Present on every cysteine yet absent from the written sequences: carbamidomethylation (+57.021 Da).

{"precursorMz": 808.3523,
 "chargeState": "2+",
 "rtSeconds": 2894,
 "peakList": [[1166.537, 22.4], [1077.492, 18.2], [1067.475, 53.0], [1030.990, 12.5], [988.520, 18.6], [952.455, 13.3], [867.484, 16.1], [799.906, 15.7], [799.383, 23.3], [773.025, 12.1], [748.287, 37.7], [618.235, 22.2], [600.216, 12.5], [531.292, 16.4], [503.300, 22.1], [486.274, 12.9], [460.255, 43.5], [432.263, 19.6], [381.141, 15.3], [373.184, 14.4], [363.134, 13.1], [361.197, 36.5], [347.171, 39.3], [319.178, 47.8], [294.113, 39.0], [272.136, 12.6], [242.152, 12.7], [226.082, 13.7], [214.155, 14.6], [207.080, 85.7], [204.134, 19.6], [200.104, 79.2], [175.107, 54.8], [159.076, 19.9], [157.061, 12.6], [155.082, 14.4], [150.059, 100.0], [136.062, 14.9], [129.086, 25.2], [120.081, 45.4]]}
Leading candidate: GAAFLASNSEEASSSGM
Certainty: 0.99
Mods: none; Chemical formula: C65H102N18O28S; Cleavages seen: 9 of 16; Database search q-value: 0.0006; From protein: ADP/GDP-polyphosphate phosphotransferase (BruAb1_0323, Q57F61); Residues: 303-319; Observed mass: 1614.690 Da
Peak identities: Imm-F 120.08, y1 150.06, AS internal 159.08, b3 200.10, y2 207.08, y3 294.11, a4 319.18, b4 347.17, y4-18 363.13, y4 381.14, a5 432.26, b5 460.26, a6 503.30, b6 531.29, b11 1077.49

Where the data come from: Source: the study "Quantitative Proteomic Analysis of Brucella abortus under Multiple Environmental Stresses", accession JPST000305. The sample comes from Brucella abortus. Recorded for this sample: strain: 104-M; material: cells. The protease used was trypsin. The data come from Q Exactive.